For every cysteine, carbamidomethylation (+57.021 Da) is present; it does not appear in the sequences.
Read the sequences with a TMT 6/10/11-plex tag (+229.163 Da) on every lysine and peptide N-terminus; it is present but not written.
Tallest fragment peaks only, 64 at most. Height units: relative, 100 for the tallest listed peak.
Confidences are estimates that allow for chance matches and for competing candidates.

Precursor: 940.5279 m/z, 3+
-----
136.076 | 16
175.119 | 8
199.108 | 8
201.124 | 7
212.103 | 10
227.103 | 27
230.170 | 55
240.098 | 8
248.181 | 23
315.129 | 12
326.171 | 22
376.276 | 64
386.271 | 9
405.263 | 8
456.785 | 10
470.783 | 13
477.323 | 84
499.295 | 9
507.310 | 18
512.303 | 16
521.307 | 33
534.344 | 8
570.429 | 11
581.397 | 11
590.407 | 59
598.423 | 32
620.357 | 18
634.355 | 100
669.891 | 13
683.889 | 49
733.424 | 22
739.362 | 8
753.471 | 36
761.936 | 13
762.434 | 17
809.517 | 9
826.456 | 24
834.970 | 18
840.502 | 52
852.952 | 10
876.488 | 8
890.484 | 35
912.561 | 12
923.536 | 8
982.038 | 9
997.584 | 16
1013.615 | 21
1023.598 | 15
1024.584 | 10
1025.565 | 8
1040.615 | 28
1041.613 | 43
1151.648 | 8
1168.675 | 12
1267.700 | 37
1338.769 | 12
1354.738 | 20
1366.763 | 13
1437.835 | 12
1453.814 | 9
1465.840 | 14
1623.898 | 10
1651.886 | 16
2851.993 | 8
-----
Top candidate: RLVPNMTPEVVGEQVTSYLTK
Confidence: very high, 99%
Other contenders: none
Mods: only the fixed ones | Formula: C120[13C]8H213N29[15N]2O37S | Theoretical neutral mass: 2818.5668 Da | Source protein: Cytosolic non-specific dipeptidase (CNDP2, Q96KP4) | Protein positions: 343-363 | Organism: Homo sapiens | Specificity: one end was not made by the enzyme | Order not shown by the fragments: L2-V3, P4-N5, P8-E9, V15-T16
Peak annotations:
ion	m/z
imm. Y	136.08
TP internal	199.11
VT internal	201.12
PN internal	212.10
PE internal	227.10
cleaved tag	230.17
GEQ internal	315.13
PEV internal	326.17
y1	376.28
b1	386.27
b5++	405.26
b6++	470.78
y2	477.32
b7-H2O++	512.30
b7++	521.31
a3	570.43
b3-NH3	581.40
y3	590.41
b3	598.42
b9++	634.36
b10++	683.89
b11++	733.42
y4	753.47
b12++	761.94
b12++ M+1	762.43
b5	809.52
b13++	826.46
y5	840.50
b14++	890.48
b6-NH3	923.54
b16-NH3++	982.04
a7	1013.62
b7-H2O	1023.60
b7-NH3	1024.58
y7	1040.62
b7	1041.61
y8-NH3	1151.65
y8	1168.68
b9	1267.70
a10	1338.77
y10	1354.74
b10	1366.76
a11	1437.84
y11	1453.81
b11	1465.84

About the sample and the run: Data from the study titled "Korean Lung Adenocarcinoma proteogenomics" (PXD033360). The analysed material came from Homo sapiens. Conditions of this sample: material: lung tissue; clinical group: never-smoker lung adenocarcinoma without EGFR or ALK alteration; extract: tryptic peptides, high-pH reversed-phase fraction, global proteome; fraction: 10. The peptides come from proteins digested with trypsin. Fragmentation by HCD; spectra measured on Q Exactive.